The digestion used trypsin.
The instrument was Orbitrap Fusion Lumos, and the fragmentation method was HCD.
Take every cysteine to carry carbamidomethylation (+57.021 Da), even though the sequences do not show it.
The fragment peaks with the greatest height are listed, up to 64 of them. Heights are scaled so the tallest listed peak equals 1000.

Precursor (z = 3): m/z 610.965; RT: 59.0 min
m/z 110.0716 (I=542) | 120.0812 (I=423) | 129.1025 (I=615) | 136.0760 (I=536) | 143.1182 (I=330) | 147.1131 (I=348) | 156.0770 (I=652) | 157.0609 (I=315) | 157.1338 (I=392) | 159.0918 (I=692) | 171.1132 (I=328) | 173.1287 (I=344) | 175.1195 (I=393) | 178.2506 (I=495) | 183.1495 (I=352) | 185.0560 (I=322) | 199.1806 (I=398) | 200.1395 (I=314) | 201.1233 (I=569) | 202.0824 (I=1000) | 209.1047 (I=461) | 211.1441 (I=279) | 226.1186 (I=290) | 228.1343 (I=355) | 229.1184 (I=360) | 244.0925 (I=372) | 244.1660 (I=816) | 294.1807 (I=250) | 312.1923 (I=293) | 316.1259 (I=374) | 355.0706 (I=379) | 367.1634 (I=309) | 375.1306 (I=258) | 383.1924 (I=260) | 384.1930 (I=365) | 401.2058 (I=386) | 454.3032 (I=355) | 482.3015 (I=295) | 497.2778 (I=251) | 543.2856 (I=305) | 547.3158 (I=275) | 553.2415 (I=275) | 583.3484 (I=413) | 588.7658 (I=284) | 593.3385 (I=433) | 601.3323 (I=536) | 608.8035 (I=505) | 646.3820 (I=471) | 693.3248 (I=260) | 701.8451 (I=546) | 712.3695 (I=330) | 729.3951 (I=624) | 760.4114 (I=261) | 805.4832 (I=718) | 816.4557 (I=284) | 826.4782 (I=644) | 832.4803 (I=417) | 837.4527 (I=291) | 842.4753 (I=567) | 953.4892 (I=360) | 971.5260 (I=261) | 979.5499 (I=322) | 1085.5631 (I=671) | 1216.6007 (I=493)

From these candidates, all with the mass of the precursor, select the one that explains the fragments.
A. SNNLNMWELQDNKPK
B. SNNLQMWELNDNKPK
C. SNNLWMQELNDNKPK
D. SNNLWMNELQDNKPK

Candidate D: SNNLWMNELQDNKPK. The counts of b and y ions that match are 9 for A, 6 for B, 10 for C and 13 for D.

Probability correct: 0.99
Interpreted peaks: 147.1131 [y1], 244.1660 [y2], 601.3323 [y5], 729.3951 [y6], 842.4753 [y7], 971.5260 [y8], 1085.5631 [y9], 543.2856 [y9^2], 1216.6007 [y10], 608.8035 [y10^2], 701.8451 [y11^2], 202.0824 [b2], 316.1259 [b3], 129.1025 [y1-H2O], 712.3695 [y6-NH3], 693.3248 [y11-NH3^2], 185.0560 [b2-NH3], 159.0918 [immonium W]